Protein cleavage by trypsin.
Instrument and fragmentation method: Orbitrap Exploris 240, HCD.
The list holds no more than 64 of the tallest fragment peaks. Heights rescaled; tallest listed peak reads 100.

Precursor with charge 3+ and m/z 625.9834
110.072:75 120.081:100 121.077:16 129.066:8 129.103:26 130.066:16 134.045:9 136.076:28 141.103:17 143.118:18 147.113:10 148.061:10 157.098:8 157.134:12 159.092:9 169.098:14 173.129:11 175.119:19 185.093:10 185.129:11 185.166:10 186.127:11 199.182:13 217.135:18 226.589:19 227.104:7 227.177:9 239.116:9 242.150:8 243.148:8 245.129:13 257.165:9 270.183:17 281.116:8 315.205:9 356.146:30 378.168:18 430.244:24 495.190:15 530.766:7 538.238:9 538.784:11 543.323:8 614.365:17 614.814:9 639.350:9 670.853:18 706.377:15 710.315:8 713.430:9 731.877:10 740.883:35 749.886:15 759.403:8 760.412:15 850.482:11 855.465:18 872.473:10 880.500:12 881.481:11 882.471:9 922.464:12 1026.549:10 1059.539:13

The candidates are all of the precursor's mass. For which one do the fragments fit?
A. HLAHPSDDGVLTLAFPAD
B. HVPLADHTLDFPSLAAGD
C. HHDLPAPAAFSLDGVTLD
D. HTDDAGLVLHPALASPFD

The answer is HTDDAGLVLHPALASPFD, option D. The number of matched b and y ions is 1 for A, 1 for B, 1 for C and 10 for D.

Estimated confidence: 99%
Fragment matches: 110.07 imm(H); 120.08 imm(F); 134.05 y1; 239.12 b2; 242.15 AGL internal; 270.18 GLV internal; 281.12 y2; 378.17 y3; 670.85 b13(2+); 706.38 b14(2+); 710.32 b7; 740.88 b15-18(2+); 749.89 b15(2+); 922.46 b9; 1059.54 b10